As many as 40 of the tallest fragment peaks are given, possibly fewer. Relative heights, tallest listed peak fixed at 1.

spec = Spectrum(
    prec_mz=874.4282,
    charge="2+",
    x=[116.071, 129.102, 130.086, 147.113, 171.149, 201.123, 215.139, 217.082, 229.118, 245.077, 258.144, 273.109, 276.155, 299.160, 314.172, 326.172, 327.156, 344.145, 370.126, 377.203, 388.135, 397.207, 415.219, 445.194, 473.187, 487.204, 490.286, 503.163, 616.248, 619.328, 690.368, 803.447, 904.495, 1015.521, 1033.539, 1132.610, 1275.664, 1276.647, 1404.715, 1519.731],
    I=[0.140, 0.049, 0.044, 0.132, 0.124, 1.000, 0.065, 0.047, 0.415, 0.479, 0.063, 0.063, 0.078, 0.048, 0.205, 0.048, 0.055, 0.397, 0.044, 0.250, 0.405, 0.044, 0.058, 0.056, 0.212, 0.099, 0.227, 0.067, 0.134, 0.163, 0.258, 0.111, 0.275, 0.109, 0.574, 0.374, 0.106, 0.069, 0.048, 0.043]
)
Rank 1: DIDEE[Methyl]VETLAELTEK (prob. 0.90)
Precursor mass error: +0.4 ppm; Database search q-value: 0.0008; Taxon: Bacillus subtilis; Observed mass: 1746.842 Da
Marked peaks: 201.123 a2, 1033.539 y9, 245.077 internal DE, 229.118 b2, 388.135 internal DEE[Methyl], 344.145 b3, 1132.610 y10, 904.495 y8, 690.368 y6, 377.203 y3, 490.286 y4, 473.187 b4, 314.172 internal LAE, 619.328 y5, 616.248 b5, 147.113 y1, 803.447 y7, 1015.521 y9-H2O, 1275.664 y11, 487.204 internal DEE[Methyl]V, 276.155 y2, 215.139 internal TL, 273.109 internal EE[Methyl], 258.144 y2-H2O, 415.219 internal ETLA, 445.194 a4, 129.102 y1-H2O, 1404.715 y12, 217.082 internal DE-CO, 130.086 y1-NH3, 370.126 internal DEE[Methyl]-H2O, 1519.731 y13

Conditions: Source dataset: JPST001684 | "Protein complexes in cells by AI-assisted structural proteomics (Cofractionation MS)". The sample is from Bacillus subtilis subsp. subtilis str. 168. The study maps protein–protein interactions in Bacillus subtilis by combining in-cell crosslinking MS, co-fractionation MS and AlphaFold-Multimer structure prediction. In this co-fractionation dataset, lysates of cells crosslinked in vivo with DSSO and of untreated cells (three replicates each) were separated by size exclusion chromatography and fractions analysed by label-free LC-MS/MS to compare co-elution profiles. Conditions of this sample: strain: 168. The protease used was trypsin. Spectrometer: Q Exactive.